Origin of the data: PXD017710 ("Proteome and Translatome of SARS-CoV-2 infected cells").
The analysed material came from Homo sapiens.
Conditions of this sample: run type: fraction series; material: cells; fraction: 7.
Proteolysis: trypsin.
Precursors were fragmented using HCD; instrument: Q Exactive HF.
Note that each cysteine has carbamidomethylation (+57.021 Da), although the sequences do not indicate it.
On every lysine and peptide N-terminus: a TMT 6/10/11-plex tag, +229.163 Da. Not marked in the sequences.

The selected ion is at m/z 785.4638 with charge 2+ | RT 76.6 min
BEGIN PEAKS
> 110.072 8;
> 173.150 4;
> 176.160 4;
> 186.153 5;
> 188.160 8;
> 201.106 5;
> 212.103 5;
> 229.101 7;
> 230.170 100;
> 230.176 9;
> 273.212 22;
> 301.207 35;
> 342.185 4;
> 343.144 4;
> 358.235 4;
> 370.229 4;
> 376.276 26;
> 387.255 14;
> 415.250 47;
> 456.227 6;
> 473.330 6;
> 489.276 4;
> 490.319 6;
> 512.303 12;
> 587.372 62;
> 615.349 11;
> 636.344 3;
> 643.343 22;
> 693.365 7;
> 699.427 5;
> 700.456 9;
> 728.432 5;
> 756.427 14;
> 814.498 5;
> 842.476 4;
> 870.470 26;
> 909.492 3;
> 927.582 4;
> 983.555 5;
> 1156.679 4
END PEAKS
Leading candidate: ANPMLNLPNK 0.99
PTMs: only the fixed ones
Formula: C64[13C]8H122N16[15N]2O18S
Monoisotopic mass: 1568.9114 Da
Intensity explained: 85%
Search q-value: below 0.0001
Protein: Cadherin-related family member 2 (CDHR2, Q9BYE9)
Residues: 1219-1228
Precursor neutral mass: 1568.913 Da
Explained peaks: 376.276 -> y_1, 490.319 -> y_2, 587.372 -> y_3, 700.456 -> y_4, 814.498 -> y_5, 927.582 -> y_6, 301.207 -> b_1, 415.250 -> b_2, 512.303 -> b_3, 643.343 -> b_4, 756.427 -> b_5, 870.470 -> b_6, 983.555 -> b_7, 273.212 -> a_1, 387.255 -> a_2, 615.349 -> a_4, 728.432 -> a_5, 842.476 -> a_6, 201.106 -> internal-PM-CO, 212.103 -> internal-NP, 229.101 -> internal-PM, 342.185 -> internal-PML, 343.144 -> internal-NPM, 456.227 -> internal-NPML, 230.170 -> cleaved tag